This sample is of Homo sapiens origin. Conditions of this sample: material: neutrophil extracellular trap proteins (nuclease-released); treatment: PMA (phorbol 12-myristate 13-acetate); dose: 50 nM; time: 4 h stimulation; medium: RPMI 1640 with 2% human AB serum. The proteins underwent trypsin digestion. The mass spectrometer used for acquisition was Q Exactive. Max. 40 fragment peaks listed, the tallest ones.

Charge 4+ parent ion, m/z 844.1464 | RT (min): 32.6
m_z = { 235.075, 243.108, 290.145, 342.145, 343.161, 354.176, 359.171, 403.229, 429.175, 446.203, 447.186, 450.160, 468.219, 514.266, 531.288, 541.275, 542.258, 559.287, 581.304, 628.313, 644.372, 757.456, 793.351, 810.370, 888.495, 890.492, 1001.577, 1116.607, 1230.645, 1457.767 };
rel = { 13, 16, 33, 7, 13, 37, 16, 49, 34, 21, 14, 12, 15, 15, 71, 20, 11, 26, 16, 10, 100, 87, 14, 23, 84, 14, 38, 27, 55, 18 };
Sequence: QTFSISSM(+15.99)SENGYDPQQNLNDLMLLQLDR (very likely)
Modifications: oxidation on M8 | Calculated mass: 3372.5602 Da | Precursor mass error: -1.1 ppm | Share of listed intensity explained: 85% | Cleavages seen: 10 of 28 | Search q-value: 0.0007 | Neutral mass: 3372.556 Da | Order not fixed by the main ion series: Q1-Q17, N18-L19, D28-R29
Annotated peaks: 235.075 is internal SM(+15.99); 243.108 is internal QN; 290.145 is y(2); 343.161 is internal LND; 354.176 is internal PQQ; 359.171 is b(3)-H2O; 403.229 is y(3); 446.203 is b(4)-H2O; 447.186 is b(4)-NH3; 450.160 is internal NGYD; 468.219 is internal PQQN; 514.266 is y(4)-NH3; 531.288 is y(4); 559.287 is b(5)-H2O; 581.304 is internal PQQNL; 644.372 is y(5); 757.456 is y(6); 888.495 is y(7); 1001.577 is y(8); 1116.607 is y(9); 1230.645 is y(10); 1457.767 is y(12)